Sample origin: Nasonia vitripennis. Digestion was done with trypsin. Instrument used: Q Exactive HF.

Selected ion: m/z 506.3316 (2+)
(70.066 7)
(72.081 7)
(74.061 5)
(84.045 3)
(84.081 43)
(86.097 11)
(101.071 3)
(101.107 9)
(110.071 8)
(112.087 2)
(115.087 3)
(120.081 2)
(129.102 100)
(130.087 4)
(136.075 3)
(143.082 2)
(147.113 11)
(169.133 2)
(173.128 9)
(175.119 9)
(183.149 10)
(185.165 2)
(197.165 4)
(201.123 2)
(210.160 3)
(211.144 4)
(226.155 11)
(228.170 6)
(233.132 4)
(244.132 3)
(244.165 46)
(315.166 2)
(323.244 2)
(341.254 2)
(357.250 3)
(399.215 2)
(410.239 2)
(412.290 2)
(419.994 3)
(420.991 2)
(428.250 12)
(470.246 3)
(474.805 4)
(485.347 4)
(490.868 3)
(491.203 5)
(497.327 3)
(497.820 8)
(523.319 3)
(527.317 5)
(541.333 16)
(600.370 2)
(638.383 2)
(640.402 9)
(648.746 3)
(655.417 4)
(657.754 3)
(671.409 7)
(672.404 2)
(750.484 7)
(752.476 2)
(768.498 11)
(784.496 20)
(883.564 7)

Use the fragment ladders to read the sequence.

Precursor (2+) at m/z 506.3316: neutral mass 1010.649 Da.

The y ions, taken from the C-terminus, build up from water plus a proton (19.018):
y1 147.113: +128.095 = K
y2 244.165: +97.052 = P
y3 357.250: +113.085 = L/I
y4 485.347: +128.097 = K
y5 600.370: +115.023 = D
y6 671.409: +71.039 = A
y7 784.496: +113.087 = L/I
y8 883.564: +99.068 = V
Delta (MH+ - last y): 128.09 = K

The b-ion series, read from the N-terminus, with a start of 1.007 (one proton):
b2 228.170: +227.163 = a gap that fits K + V (order open)
b3 341.254: +113.084 = L/I
b4 412.290: +71.036 = A
b5 527.317: +115.027 = D
b6 655.417: +128.100 = K
b7 768.498: +113.081 = L/I
MH+ - H2O - last b ion: 225.15 = a gap that fits K + P (order open)

For the matched peptide, KVLADKIPK, the calculated mass is 1010.649 Da. The mass differences alone cannot distinguish L from I.

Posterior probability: 0.99
Fragment assignments:
| m/z | ion |
|---|---|
| 70.07 | imm(P) |
| 72.08 | imm(V) |
| 84.08 | imm(K-NH3) |
| 86.10 | imm(L/I) |
| 101.11 | a(1) |
| 129.10 | y(1)-H2O |
| 130.09 | y(1)-NH3 |
| 147.11 | y(1) |
| 210.16 | b(2)-H2O |
| 211.14 | b(2)-NH3 |
| 226.16 | y(2)-H2O |
| 228.17 | b(2) |
| 244.17 | y(2) |
| 315.17 | internal-ADK |
| 323.24 | b(3)-H2O |
| 341.25 | b(3) |
| 357.25 | y(3) |
| 412.29 | b(4) |
| 428.25 | internal-LADK |
| 485.35 | y(4) |
| 497.33 | p-H2O++ |
| 497.82 | p-NH3++ |
| 527.32 | b(5) |
| 600.37 | y(5) |
| 638.38 | b(6)-NH3 |
| 655.42 | b(6) |
| 671.41 | y(6) |
| 750.48 | b(7)-H2O |
| 768.50 | b(7) |
| 784.50 | y(7) |
| 883.56 | y(8) |